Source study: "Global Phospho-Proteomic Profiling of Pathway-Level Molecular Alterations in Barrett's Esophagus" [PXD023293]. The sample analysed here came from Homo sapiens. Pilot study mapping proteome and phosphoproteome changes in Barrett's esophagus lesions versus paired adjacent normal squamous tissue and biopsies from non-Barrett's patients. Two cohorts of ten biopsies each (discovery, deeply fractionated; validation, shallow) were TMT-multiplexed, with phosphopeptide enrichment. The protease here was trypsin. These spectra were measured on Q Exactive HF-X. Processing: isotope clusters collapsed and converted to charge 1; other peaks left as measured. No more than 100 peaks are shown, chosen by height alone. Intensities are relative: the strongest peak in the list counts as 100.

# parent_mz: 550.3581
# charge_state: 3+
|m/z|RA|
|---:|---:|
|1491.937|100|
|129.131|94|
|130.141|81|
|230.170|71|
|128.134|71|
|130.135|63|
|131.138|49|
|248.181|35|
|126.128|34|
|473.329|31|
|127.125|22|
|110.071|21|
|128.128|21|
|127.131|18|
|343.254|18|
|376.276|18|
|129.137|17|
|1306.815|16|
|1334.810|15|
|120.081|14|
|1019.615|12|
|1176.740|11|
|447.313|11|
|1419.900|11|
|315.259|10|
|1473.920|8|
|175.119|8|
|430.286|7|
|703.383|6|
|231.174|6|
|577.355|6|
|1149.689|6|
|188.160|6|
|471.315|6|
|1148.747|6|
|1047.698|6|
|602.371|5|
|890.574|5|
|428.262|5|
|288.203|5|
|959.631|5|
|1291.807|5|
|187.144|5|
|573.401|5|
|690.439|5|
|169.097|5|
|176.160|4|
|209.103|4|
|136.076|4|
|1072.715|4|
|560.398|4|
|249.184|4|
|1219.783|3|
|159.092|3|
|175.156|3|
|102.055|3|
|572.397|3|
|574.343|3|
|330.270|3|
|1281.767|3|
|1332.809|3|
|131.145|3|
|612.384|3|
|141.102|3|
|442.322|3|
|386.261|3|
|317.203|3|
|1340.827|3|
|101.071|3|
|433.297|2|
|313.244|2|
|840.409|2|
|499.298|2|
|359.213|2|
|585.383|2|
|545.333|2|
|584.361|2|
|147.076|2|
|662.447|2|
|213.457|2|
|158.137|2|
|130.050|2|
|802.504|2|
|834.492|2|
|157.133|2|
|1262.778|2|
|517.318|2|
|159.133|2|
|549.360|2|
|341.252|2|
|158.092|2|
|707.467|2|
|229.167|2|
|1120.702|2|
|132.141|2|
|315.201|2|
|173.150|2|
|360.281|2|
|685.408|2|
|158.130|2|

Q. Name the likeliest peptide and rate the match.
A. (+229.16)-LSFLK(+229.16)EPK(+229.16) (confidence 99%)

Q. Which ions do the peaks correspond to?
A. 129.131: tag reporter | 130.141: tag reporter | 230.170: whole tag | 128.134: tag reporter | 130.135: tag reporter | 131.138: tag reporter | 126.128: tag reporter | 473.329: y2 | 127.125: tag reporter | 128.128: tag reporter | 127.131: tag reporter | 343.254: b1 | 376.276: y1 | 129.137: tag reporter | 1306.815: y7 | 120.081: imm F | 1176.740: b6 | 315.259: a1 | 430.286: b2 | 231.174: whole tag iso1 | 577.355: b3 | 471.315: y4-H2O++ | 1148.747: a6 | 1047.698: b5 | 602.371: y3 | 959.631: y4 | 690.439: b4 | 1072.715: y5 | 1219.783: y6 | 102.055: imm E | 131.145: tag reporter | 584.361: y3-H2O | 662.447: a4 | 132.141: tag reporter iso1

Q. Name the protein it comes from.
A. Ankyrin-3 (ANK3, Q12955), residues 1412 to 1419.

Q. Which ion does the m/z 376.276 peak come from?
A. The signal at m/z 376.276 corresponds to y1, namely the last residue (K), charge 1+.